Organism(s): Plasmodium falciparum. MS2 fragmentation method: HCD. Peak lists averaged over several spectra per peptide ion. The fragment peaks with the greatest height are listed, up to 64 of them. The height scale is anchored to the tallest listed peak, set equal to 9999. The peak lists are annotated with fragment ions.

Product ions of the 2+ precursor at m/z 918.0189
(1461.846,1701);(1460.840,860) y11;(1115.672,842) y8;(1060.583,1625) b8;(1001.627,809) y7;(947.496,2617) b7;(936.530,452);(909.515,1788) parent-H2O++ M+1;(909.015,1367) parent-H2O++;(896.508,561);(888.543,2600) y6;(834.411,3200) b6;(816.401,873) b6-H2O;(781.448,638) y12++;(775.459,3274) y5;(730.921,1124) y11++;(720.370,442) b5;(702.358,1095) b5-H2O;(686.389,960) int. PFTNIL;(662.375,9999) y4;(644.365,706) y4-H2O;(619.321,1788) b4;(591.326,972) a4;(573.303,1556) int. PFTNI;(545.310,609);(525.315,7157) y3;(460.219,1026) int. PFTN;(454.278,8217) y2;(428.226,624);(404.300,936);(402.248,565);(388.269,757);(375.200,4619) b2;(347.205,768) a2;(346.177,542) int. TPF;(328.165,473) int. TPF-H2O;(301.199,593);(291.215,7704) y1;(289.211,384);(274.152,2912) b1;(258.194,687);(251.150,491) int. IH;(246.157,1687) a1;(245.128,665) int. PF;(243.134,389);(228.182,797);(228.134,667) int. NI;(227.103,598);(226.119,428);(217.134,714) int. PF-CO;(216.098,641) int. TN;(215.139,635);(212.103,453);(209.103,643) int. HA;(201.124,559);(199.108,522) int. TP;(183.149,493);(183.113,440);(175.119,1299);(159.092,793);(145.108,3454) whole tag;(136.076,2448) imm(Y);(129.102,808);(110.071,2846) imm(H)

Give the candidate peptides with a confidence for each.
[iTRAQ4plex]-ETPFTNILIHAYK[iTRAQ4plex] 0.99